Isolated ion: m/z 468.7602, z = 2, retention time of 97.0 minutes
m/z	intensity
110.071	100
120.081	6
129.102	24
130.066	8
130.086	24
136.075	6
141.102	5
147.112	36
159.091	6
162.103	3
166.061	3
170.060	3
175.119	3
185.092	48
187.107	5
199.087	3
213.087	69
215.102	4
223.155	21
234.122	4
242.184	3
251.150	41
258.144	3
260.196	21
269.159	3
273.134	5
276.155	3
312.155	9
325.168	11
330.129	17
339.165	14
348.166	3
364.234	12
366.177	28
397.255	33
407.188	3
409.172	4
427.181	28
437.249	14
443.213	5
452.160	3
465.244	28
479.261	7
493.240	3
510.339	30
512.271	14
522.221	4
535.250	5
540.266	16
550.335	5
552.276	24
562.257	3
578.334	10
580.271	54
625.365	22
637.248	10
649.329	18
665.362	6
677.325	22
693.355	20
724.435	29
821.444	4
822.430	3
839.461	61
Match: PDVDLHIK
Match probability: 50%
Also possible: PDVDLHLK, probability 50%
The I/L forms fit the peaks equally well.
Precursor neutral mass: 935.506 Da
Peak labels (first sequence):
110.071 imm(H)
213.087 b(2)+
839.461 y(7)+
185.092 a(2)+
251.150 internal-LH
147.112 y(1)+
397.255 y(3)+
510.339 y(4)+
724.435 y(6)+
366.177 internal-DLH
427.181 b(4)+
465.244 internal-VDLH
129.102 y(1)-H2O+
130.086 y(1)-NH3+
677.325 b(6)+
625.365 y(5)+
260.196 y(2)+
223.155 internal-LH-CO
649.329 a(6)+
330.129 internal-DVD
540.266 b(5)+
512.271 a(5)+
339.165 b(6)++
364.234 internal-LHI
312.155 b(3)+
479.261 internal-DLHI
187.107 internal-DV-CO
443.213 internal-DVDL
409.172 b(4)-H2O+
821.444 y(7)-H2O+
215.102 internal-DV
242.184 y(2)-H2O+
822.430 y(7)-NH3+

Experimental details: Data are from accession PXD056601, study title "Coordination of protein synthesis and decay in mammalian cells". The sample derives from Mus musculus. Digest: trypsin. Tandem mass spectra were obtained on Orbitrap Exploris 480 by means of HCD fragmentation.